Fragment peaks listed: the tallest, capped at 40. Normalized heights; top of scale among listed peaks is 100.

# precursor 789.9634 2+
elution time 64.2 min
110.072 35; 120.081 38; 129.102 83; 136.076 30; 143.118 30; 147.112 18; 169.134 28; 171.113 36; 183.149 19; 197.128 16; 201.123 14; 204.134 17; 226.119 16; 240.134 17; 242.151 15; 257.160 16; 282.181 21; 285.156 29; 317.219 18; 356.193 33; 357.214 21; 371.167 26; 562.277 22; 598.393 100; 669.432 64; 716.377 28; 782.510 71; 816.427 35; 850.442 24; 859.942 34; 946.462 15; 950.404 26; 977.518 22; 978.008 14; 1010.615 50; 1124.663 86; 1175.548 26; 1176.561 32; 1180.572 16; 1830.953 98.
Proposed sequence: unidentified
Measured neutral mass: 1577.912 Da

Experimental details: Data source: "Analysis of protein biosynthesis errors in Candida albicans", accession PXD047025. The sample material stems from Candida albicans. The study develops mass spectrometry and bioinformatics pipelines to detect low-level amino acid misincorporation across the Candida albicans proteome. It compares a wild-type strain with an engineered strain that misincorporates leucine at high levels at CUG codons. Each lysate was split into 8 gel fractions, and the fractions were reinjected using exclusion lists. Sample conditions: strain: T0; genotype: wild type; material: cells; medium: YPD; time: exponential phase (OD 1.0-1.5). Protein cleavage by trypsin. What were the spectra measured on? Q Exactive.